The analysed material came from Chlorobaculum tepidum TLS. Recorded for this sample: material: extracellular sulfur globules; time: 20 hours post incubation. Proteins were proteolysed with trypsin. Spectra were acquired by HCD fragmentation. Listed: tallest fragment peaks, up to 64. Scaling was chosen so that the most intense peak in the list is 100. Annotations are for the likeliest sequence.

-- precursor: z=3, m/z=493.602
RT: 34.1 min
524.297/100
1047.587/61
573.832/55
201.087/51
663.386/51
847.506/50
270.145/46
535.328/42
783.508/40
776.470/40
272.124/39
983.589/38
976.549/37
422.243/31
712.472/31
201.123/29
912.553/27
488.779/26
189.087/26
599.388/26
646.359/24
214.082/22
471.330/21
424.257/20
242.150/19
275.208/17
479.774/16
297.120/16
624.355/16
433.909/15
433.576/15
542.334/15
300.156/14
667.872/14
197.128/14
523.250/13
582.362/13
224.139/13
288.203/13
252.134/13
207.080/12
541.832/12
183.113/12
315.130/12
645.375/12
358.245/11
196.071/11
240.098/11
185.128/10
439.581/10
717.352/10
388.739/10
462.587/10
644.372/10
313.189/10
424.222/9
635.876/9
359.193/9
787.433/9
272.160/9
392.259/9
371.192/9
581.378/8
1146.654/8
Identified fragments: y2 at 275.21; y3 at 422.24; y4 at 535.33; y5 at 663.39; y6 at 776.47; y6^2 at 388.74; y7 at 847.51; y7^2 at 424.26; y8 at 976.55; y8^2 at 488.78; y9 at 1047.59; y9^2 at 524.30; y10 at 1146.65; y10^2 at 573.83; y11^2 at 624.36; y12^2 at 667.87; y3-CH4SO at 358.25; y4-CH4SO at 471.33; y5-CH4SO at 599.39; y5-NH3 at 646.36; y6-CH4SO at 712.47; y7-CH4SO at 783.51; y7-CH4SO^2 at 392.26; y8-CH4SO at 912.55; y8-H2O^2 at 479.77; y9-CH4SO at 983.59; y10-CH4SO^2 at 541.83; y12-CH4SO^2 at 635.88; b3-H2O at 214.08; b4-H2O at 315.13; internal TV-H2O at 183.11; internal AL at 185.13; internal ST at 189.09; internal AE at 201.09; internal TV at 201.12; internal LQ at 242.15; internal AEA at 272.12; internal TVA at 272.16; internal VAE at 300.16; internal ALQ at 313.19; internal STVA at 359.19; internal VAEA at 371.19; y10-CH4SO^2 isotope at 542.33
Call: GSSTVAEALQLM[Oxidation]KK
Confidence: very high
Formula: C62H111N17O22S | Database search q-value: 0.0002 | Taxon: Chlorobaculum tepidum | Measured neutral mass: 1477.784 Da